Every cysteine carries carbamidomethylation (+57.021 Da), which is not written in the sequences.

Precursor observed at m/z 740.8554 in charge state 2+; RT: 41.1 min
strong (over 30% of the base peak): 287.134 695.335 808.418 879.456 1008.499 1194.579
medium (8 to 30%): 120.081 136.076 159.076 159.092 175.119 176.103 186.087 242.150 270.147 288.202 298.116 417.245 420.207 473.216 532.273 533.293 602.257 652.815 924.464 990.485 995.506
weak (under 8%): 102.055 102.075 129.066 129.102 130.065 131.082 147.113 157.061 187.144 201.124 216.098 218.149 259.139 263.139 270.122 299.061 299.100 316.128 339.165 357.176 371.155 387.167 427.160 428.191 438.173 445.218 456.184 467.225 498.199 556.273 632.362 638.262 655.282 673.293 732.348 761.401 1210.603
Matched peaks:
- 175.119: y1
- 288.202: y2
- 417.245: y3
- 532.273: y4
- 695.335: y5
- 808.418: y6
- 879.456: y7
- 1008.499: y8
- 1194.579: y9
- 159.076: b2
- 287.134: b3
- 473.216: b4
- 602.257: b5
- 673.293: b6
- 990.485: y8-H2O
- 652.815: y10-H2O^2+
- 456.184: b4-NH3
- 655.282: b6-H2O
- 131.082: a2
- 259.139: a3
- 445.218: a4
- 732.348: precursor-NH3^2+
- 186.087: int GQ
- 298.116: int WE-H2O
- 316.128: int WE
- 387.167: int WEA
- 102.055: E immonium
- 136.076: Y immonium
- 159.092: W immonium
Candidates, best first:
1. TGQWEALYDEIR (prob. 0.99)
Modified residues: none; Calculated mass: 1479.6994 Da; Error: -2.1 ppm; Share of listed intensity explained: 75%; Backbone bonds with an ion: 10 of 11; Source protein: Deoxyribose-phosphate aldolase (DERA, Q9Y315); Residues: 165-176; Protein's organism: Homo sapiens; Residues the ladder does not order: T1-G2

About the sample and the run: Source organism: Homo sapiens. The sample: run type: fraction series; strain: Hep3B; material: cells; health: hepatocellular carcinoma; method: Q Exactive, data-dependent LC-MS/MS; fraction: fraction 2. Fragmentation by HCD.